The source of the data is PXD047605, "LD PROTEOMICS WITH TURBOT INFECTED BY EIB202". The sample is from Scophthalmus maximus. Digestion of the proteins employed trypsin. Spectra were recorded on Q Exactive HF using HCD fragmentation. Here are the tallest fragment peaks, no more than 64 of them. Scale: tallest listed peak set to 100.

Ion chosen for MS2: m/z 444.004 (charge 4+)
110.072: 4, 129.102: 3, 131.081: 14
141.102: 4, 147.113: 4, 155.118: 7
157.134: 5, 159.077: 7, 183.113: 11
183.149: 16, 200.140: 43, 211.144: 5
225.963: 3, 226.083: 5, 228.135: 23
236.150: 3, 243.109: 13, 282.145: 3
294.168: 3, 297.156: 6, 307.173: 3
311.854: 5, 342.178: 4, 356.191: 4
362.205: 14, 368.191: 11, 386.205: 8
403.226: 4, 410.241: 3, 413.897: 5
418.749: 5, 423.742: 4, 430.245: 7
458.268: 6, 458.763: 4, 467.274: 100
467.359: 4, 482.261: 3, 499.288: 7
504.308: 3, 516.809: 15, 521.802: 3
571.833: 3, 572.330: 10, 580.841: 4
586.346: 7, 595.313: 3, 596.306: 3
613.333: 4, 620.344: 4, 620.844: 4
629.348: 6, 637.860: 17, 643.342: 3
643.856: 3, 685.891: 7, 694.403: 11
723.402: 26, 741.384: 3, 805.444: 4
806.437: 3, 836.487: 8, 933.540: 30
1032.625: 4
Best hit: NLSAINQVPLHRPWK (prob. 99%)
Mods: none; Monoisotopic mass: 1771.9846 Da; Matched intensity: 84%; Bonds covered: 11 of 14; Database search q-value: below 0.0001; Observed mass: 1771.987 Da
Explained peaks: y1+ (147.113) | y3+ (430.245) | y4+ (586.346) | y5+ (723.402) | y5++ (362.205) | y6+ (836.487) | y6++ (418.749) | y7+ (933.540) | y7++ (467.274) | y7+++ (311.854) | y8+ (1032.625) | y8++ (516.809) | y9++ (580.841) | y10++ (637.860) | y11++ (694.403) | b2+ (228.135) | b4+ (386.205) | b5+ (499.288) | b6+ (613.333) | b7+ (741.384) | y1-H2O+ (129.102) | y6-NH3++ (410.241) | y7-NH3++ (458.763) | y9-NH3++ (572.330) | y10-NH3++ (629.348) | y11-NH3++ (685.891) | b3-H2O+ (297.156) | b4-H2O+ (368.191) | b5-NH3+ (482.261) | b6-H2O+ (595.313) | b6-NH3+ (596.306) | b14-NH3++ (805.444) | a2+ (200.140) | int. SA-CO (131.081) | int. SA (159.077) | int. PL-CO (183.149) | int. PL (211.144) | int. NQ (243.109) | int. HR (294.168) | int. NQV (342.178) | int. INQ (356.191) | int. PLHR (504.308) | imm H (110.072)